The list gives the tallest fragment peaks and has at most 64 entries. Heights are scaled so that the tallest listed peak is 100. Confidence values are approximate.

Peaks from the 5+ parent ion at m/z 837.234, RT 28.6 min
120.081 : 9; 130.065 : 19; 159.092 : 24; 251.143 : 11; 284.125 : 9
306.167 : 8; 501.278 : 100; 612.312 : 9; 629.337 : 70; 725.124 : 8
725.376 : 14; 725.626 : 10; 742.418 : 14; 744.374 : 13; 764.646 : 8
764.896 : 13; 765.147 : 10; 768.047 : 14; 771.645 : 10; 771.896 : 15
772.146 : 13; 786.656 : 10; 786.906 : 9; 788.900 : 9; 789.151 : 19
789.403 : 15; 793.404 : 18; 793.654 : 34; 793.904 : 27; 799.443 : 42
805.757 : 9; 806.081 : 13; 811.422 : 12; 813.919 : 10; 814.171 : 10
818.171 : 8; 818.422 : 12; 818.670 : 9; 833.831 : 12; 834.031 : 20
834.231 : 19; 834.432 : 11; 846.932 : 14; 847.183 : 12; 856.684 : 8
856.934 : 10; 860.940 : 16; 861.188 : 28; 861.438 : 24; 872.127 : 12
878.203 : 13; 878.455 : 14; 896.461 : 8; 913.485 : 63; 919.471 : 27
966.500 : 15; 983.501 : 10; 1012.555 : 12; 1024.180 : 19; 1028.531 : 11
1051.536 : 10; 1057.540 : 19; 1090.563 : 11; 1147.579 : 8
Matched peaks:
ion	m/z
imm(W)	159.092
y5^2	251.143
int PAD	284.125
y6-H2O^2	306.167
y5	501.278
y6-NH3	612.312
y6	629.337
y7	742.418
b19^3	744.374
b20^3	768.047
y8	799.443
b21^3	805.757
b13^2	811.422
precursor-NH3^5	833.831
precursor-NH3^5 M+1	834.031
precursor-NH3^5 M+2	834.231
precursor-NH3^5 M+3	834.432
b23^3	872.127
y9-NH3	896.461
y9	913.485
b15^2	919.471
b26^3	966.500
b17^2	983.501
y10	1012.555
b27^3	1028.531
b28^3	1057.540
b29^3	1090.563
b31^3	1147.579
Match: HRVTNWTLLRDQTTDAGHQALKAPADWSVNGIQPAGTR (90%)
Modified residues: none; Molecular formula: C181H285N59O56; Monoisotopic mass: 4181.1267 Da; Backbone bonds with an ion: 15 of 37; Taxon: Akkermansia muciniphila; Measured neutral mass: 4181.134 Da; Residues whose order the peaks leave open: H1-T13, T14-D15, A16-G17, H18-Q19, K22-A23, P24-D26, P34-R38

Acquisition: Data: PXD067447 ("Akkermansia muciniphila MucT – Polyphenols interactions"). The sample was sourced from Akkermansia muciniphila ATCC BAA-835. Sample details: strain: MucT (ATCC BAA-835); material: cells; medium: basal medium; treatment: vehicle control; time: 12 h. The protein sample was treated with trypsin for digestion. Instrument: Orbitrap Exploris 480; fragmentation: HCD.